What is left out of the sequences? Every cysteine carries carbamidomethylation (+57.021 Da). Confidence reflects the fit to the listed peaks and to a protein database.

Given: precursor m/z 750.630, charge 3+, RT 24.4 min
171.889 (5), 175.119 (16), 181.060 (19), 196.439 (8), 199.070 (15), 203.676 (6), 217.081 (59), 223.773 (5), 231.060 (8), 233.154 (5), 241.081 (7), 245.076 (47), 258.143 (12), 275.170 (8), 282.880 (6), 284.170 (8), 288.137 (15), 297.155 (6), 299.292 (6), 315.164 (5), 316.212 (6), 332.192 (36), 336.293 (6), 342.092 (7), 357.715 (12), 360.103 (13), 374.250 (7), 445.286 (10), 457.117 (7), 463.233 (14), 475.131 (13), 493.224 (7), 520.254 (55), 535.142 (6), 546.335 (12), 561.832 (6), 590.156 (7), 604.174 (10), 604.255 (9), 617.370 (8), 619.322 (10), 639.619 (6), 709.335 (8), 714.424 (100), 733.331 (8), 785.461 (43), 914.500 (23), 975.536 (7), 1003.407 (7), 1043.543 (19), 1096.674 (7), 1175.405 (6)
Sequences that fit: {"DEDDEDDDEEEEAPATAAKR": "99%"}
Modified residues: none
Calculated monoisotopic mass: 2248.8728 Da
Bond coverage: 13 of 19
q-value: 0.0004
Protein: Nucleolin (ncl, A0A671Z3U5)
Residues: 228-247
Taxon: Sparus aurata
Labelled peaks:
171.889 5 ?
175.119 16 y1
181.060 19 ?
196.439 8 ?
199.070 15 ?
203.676 6 ?
217.081 59 a2
223.773 5 ?
231.060 8 DD internal
233.154 5 ?
241.081 7 ?
245.076 47 b2
258.143 12 ?
275.170 8 ?
282.880 6 ?
284.170 8 ?
288.137 15 ?
297.155 6 ?
299.292 6 ?
315.164 5 ATAA internal
316.212 6 ?
332.192 36 ?
336.293 6 ?
342.092 7 b3-H2O
357.715 12 y7(2+)
360.103 13 b3
374.250 7 y3
445.286 10 y4
457.117 7 b4-H2O
463.233 14 ?
475.131 13 b4
493.224 7 ?
520.254 55 ?
535.142 6 ?
546.335 12 y5
561.832 6 ?
590.156 7 ?
604.174 10 b5
604.255 9 ?
617.370 8 y6
619.322 10 ?
639.619 6 ?
709.335 8 ?
714.424 100 y7
733.331 8 ?
785.461 43 y8
914.500 23 y9
975.536 7 ?
1003.407 7 y18(2+)
1043.543 19 y10
1096.674 7 ?
1175.405 6 ?

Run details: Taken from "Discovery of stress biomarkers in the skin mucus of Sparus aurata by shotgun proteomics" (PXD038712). Taxonomy: Sparus aurata. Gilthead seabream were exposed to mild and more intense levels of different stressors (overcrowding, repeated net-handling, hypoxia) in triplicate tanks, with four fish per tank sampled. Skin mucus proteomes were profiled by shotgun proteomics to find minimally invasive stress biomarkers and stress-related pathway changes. Recorded for this sample: material: skin mucus; treatment: hypoxia. Digested with trypsin. Instrument: Q Exactive.